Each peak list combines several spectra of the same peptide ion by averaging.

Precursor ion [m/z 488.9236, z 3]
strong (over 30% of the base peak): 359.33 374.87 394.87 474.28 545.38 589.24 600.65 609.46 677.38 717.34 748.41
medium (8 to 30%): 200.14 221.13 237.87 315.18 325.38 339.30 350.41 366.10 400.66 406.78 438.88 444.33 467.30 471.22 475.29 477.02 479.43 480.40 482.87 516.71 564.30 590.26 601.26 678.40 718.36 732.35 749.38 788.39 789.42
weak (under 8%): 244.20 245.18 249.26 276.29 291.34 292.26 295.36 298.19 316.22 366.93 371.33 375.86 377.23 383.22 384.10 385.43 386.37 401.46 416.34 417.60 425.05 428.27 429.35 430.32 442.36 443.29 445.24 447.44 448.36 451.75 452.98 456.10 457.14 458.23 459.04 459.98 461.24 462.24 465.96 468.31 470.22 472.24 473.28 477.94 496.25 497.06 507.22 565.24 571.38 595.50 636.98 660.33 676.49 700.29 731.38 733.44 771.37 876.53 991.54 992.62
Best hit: [iTRAQ4plex]-FSQGLAQDPTTR
ID confidence: secure, 99%
Mods: an iTRAQ 4-plex tag on the N-terminus
Formula: C60[13C]3H101N18[15N]O21
Theoretical neutral mass: 1463.7490 Da
Share of listed intensity explained: 55%
Cleavages seen: 7 of 11
Order taken from the database: F1-Q3, T10-R12
Annotated peaks: 237.87 = y4++; 339.30 = b5++; 350.41 = y6-H2O++; 359.33 = y6++; 374.87 = b6++; 377.23 = y3; 394.87 = y7++; 438.88 = b7++; 474.28 = y4; 475.29 = y4 isotope; 507.22 = b3; 564.30 = b4; 565.24 = b4 isotope; 589.24 = y5; 590.26 = y5 isotope; 660.33 = b5-NH3; 677.38 = b5; 678.40 = b5 isotope; 717.34 = y6; 718.36 = y6 isotope; 748.41 = b6; 749.38 = b6 isotope; 788.39 = y7; 789.42 = y7 isotope; 876.53 = b7; 991.54 = b8; 992.62 = b8 isotope

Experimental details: Species sampled: Arabidopsis thaliana. The data were collected using CID fragmentation. Fragment m/z values are accurate only to about 0.5.